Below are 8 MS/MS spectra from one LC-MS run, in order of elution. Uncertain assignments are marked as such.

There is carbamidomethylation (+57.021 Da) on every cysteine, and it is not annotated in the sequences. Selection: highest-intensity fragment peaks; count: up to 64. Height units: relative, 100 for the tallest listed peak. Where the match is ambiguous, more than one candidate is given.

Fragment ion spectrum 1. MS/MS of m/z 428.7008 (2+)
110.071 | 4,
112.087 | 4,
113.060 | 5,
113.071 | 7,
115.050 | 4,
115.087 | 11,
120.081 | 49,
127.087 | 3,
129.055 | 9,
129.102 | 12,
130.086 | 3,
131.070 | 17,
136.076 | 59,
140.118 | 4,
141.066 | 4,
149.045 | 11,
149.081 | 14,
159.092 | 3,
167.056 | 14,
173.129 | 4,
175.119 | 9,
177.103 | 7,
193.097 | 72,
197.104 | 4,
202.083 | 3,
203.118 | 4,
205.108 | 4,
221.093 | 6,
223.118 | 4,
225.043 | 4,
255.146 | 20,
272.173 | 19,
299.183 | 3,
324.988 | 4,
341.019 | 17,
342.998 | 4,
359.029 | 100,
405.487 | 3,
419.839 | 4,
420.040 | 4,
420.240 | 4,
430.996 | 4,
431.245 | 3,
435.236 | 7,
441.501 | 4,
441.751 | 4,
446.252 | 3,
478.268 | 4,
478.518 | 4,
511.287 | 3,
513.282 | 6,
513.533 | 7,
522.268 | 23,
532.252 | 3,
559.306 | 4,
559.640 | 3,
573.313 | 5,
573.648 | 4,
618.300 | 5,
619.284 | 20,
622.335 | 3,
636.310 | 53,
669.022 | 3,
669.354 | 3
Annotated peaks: 175.119 (y1), 272.173 (y2), 435.236 (y3), 522.268 (y4), 636.310 (y5), 221.093 (b2), 255.146 (y2-NH3), 618.300 (y5-H2O), 619.284 (y5-NH3), 193.097 (a2), 202.083 (internal-NS), 112.087 (imm R-NH3), 136.076 (imm Y)
Putative IDs:
1. GYNSYPR	very likely
Bonds covered: 5 of 6; Protein: Chorion protein S15 (Cp15, P07185)

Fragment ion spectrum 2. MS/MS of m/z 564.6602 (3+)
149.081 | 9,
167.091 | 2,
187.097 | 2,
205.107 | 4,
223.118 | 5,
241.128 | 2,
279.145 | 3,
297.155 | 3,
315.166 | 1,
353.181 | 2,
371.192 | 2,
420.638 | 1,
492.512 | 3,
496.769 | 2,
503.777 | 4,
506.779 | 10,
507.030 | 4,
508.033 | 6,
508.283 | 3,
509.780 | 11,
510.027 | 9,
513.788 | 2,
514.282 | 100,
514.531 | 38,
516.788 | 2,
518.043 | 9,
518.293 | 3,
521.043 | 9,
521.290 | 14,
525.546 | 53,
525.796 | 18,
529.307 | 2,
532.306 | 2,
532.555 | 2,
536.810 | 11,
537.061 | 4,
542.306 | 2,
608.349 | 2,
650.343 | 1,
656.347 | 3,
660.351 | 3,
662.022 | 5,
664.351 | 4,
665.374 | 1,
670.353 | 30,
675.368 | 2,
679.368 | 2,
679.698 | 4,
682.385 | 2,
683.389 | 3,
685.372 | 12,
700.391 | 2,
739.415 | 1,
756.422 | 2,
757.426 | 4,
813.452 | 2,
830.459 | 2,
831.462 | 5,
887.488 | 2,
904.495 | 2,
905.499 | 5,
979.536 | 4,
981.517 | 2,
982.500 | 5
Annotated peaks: no ion series assigned
Putative IDs: not identified

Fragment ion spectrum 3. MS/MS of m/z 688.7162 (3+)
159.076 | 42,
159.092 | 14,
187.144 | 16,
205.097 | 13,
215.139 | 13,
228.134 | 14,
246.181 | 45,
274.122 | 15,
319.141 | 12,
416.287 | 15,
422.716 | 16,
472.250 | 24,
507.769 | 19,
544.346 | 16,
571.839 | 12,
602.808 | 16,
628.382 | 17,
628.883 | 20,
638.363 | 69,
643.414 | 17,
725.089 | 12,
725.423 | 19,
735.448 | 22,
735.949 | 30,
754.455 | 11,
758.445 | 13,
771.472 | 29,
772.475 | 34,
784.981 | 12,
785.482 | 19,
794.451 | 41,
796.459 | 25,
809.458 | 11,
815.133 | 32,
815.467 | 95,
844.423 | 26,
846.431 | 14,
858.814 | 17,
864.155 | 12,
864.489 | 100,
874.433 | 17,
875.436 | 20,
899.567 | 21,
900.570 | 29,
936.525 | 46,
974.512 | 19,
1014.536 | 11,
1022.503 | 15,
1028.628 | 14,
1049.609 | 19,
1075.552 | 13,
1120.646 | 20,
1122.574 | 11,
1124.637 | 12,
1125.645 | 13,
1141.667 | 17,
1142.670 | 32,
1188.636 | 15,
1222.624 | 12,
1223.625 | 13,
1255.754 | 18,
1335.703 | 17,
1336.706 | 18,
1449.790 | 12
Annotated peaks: 638.363 (y6), 794.451 (y8), 936.525 (y10), 1049.609 (y11), 1120.646 (y12), 274.122 (b2), 844.423 (b8), 1014.536 (b10)
Putative IDs:
1. ICTDVLAAVALAAGVPHSGLK as its M+1 isotope	very likely
Bonds covered: 7 of 20
Apparently also in the isolation window: SAFGNVNRWFVTILNQKQVQAVVK, 4+, precursor 687.38. Ions: 159.076 (b2), 246.181 (y2), 416.287 (y4), 544.346 (y5), 643.414 (y6), 771.472 (y7), 899.567 (y8), 1141.667 (y10)

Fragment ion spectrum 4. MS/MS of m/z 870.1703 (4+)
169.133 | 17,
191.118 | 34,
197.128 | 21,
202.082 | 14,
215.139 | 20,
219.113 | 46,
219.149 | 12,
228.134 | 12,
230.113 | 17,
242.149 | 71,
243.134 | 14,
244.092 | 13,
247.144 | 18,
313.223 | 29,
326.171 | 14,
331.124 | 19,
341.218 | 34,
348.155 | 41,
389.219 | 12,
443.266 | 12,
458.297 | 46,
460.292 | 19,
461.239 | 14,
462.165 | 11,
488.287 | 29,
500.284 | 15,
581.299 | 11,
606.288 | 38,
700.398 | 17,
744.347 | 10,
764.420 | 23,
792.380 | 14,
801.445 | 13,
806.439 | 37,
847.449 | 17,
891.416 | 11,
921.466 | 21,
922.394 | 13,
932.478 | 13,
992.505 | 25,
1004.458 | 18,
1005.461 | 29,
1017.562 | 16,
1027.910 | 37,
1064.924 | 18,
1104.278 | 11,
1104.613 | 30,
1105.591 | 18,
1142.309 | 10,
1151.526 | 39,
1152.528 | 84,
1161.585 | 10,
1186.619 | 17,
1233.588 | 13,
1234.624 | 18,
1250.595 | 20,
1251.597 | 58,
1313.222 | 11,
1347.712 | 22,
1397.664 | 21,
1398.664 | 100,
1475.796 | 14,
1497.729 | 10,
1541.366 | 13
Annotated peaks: no ion series assigned
Putative IDs: unidentified

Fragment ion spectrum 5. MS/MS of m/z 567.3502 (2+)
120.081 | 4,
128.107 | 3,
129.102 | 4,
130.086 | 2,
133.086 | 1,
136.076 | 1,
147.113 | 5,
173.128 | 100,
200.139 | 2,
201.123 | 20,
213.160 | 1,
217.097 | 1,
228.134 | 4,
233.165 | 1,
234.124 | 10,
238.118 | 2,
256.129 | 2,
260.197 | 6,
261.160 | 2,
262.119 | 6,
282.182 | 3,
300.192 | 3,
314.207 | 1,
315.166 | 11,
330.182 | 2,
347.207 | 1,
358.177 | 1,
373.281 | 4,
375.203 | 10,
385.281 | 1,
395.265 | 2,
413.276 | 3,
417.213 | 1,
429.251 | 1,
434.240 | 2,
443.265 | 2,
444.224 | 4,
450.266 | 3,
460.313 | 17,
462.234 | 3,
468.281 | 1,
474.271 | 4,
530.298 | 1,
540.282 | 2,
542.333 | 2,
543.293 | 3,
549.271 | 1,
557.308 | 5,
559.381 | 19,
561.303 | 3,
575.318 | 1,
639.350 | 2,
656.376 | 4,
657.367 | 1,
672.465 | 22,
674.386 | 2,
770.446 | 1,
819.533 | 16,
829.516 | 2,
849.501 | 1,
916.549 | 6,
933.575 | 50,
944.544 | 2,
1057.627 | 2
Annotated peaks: 147.113 (y1), 260.197 (y2), 933.575 (y8), 201.123 (b2), 314.207 (b3), 129.102 (y1-H2O), 130.086 (y1-NH3), 542.333 (y5-H2O), 916.549 (y8-NH3), 443.265 (b4-H2O), 173.128 (a2), 213.160 (internal-VI), 233.165 (internal-LF-CO), 261.160 (internal-LF), 315.166 (internal-LSN), 462.234 (internal-FLSN), 120.081 (imm F)
Putative IDs:
1. SLLFLSNVIK	toss-up

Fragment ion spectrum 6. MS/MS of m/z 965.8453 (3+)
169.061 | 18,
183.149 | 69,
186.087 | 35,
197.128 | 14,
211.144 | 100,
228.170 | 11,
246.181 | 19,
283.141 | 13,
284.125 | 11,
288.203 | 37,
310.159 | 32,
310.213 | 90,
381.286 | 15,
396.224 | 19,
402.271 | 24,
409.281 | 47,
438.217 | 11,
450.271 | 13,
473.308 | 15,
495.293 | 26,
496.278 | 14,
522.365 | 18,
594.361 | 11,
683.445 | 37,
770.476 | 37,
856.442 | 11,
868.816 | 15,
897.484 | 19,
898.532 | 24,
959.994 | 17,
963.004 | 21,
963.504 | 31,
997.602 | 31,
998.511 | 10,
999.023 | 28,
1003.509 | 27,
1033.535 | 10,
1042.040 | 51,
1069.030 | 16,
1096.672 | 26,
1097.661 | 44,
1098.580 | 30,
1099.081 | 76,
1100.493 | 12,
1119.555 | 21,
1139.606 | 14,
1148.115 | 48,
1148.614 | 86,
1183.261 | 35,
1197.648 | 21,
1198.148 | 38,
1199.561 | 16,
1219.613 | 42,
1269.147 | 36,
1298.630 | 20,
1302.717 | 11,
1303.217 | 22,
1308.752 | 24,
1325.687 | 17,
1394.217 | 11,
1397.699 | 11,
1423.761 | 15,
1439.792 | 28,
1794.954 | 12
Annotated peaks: 186.087 (b2), 283.141 (b3), 396.224 (b4), 169.061 (b2-NH3)
Putative IDs:
1. ANPITGPAAGAPSAKPAPNAPQAIIMEPSR	long shot

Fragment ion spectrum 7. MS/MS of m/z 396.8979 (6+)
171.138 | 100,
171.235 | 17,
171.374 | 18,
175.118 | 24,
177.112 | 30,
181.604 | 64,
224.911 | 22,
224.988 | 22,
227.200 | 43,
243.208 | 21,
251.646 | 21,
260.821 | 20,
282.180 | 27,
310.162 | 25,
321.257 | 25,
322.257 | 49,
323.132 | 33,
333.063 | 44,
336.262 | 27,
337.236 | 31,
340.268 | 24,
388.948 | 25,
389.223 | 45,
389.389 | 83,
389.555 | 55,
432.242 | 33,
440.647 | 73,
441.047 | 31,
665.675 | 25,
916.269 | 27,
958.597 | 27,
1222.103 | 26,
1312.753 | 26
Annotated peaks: no ion series assigned
Putative IDs: none found

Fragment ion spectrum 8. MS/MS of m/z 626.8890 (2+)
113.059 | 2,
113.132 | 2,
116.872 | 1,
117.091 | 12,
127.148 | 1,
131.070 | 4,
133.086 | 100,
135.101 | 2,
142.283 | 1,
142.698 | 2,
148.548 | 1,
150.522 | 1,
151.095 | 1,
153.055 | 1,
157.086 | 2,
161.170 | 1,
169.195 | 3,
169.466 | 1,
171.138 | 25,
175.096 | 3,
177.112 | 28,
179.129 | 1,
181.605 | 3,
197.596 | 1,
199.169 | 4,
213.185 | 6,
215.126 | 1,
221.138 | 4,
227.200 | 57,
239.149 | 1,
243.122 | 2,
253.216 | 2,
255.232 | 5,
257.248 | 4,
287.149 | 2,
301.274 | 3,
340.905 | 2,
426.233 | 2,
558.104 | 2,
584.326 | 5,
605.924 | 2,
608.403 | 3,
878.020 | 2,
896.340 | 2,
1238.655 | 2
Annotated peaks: no ion series assigned
Putative IDs: no confident match

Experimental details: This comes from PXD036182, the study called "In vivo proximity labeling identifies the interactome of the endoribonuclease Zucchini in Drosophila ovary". Taxon: Drosophila melanogaster. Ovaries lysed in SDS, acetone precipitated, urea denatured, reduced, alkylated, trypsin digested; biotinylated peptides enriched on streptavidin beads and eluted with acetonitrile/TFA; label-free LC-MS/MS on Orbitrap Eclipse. Sample details: material: ovary; genotype: transgenic Zucchini-TurboID; treatment: bait: Zucchini-TurboID; extract: streptavidin-enriched biotinylated peptides. Protease: trypsin. These are HCD spectra acquired on Orbitrap Eclipse.